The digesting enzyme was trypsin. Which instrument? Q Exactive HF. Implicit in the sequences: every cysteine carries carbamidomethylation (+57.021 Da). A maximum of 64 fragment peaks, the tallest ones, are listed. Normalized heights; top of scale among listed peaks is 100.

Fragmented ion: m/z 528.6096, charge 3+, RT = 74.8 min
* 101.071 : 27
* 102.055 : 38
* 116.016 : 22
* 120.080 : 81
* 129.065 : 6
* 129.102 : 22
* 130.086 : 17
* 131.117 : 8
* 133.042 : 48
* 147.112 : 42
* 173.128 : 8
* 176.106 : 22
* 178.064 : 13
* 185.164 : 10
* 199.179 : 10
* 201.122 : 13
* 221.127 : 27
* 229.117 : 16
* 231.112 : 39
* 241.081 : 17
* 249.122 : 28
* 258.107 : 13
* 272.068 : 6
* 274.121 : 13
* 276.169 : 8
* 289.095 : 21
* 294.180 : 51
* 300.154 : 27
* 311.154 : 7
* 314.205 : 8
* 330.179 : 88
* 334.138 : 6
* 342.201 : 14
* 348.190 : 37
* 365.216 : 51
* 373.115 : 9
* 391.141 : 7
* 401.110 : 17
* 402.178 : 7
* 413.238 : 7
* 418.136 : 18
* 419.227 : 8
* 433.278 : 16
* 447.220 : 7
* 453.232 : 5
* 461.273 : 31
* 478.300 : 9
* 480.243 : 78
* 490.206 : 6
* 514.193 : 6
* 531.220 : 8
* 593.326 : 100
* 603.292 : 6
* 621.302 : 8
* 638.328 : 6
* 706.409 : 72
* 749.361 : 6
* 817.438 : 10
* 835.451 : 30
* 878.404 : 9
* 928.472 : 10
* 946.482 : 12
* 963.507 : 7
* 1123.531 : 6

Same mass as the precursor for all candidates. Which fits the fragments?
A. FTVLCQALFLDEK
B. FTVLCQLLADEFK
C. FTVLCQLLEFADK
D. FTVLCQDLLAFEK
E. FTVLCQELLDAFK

E, namely FTVLCQELLDAFK.

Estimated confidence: very high
Peak labels:
mz,ion
147.112,y1
294.180,y2
365.216,y3
480.243,y4
593.326,y5
706.409,y6
835.451,y7
963.507,y8
1123.531,y9
249.122,b2
348.190,b3
461.273,b4
621.302,b5
749.361,b6
878.404,b7
129.102,y1-H2O
130.086,y1-NH3
276.169,y2-H2O
817.438,y7-H2O
946.482,y8-NH3
231.112,b2-H2O
330.179,b3-H2O
603.292,b5-H2O
221.127,a2
433.278,a4
173.128,int. TV-CO
201.122,int. TV
229.117,int. LD
258.107,int. QE
274.121,int. LC
289.095,int. CQ
300.154,int. LDA
314.205,int. TVL
334.138,int. DAF
342.201,int. LLD
402.178,int. LCQ
413.238,int. LLDA
418.136,int. CQE
447.220,int. LDAF
531.220,int. LCQE
101.071,immonium Q
102.055,immonium E
120.080,immonium F
133.042,immonium C(cam)